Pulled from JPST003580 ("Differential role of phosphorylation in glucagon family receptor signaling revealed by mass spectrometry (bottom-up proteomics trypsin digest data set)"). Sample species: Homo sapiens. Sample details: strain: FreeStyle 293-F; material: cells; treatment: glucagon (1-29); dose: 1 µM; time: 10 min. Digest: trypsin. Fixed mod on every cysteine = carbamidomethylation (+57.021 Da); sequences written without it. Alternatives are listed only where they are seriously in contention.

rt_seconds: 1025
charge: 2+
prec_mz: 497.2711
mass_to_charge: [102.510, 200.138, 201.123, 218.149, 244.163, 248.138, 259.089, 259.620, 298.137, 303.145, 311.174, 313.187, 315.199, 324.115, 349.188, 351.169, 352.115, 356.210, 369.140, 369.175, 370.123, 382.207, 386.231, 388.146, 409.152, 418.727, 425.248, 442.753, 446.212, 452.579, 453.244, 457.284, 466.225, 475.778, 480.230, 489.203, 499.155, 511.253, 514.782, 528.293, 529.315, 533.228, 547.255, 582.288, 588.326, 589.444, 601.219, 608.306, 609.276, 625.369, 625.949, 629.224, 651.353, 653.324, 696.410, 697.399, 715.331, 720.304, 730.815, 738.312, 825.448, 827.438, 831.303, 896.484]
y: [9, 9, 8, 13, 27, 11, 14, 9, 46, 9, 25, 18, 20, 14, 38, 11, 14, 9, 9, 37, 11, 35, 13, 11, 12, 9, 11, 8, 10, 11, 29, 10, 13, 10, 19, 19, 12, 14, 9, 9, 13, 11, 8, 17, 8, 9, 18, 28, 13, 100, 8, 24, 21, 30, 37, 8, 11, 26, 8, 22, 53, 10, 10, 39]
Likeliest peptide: PAEAPAAAAPK
Conf.: 99%
Modifications: none
Bond coverage: 9 of 10
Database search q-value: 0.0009
Order not shown by the fragments: P10-K11
Fragment annotation: 244.163 (y2+) | 298.137 (b3+) | 311.174 (internal-APAA) | 313.187 (y7++) | 315.199 (y3+) | 351.169 (b4-H2O+) | 369.175 (b4+) | 382.207 (internal-PAAAA) | 457.284 (y5+) | 466.225 (b5+) | 608.306 (b7+) | 625.369 (y7+) | 696.410 (y8+) | 825.448 (y9+) | 896.484 (y10+)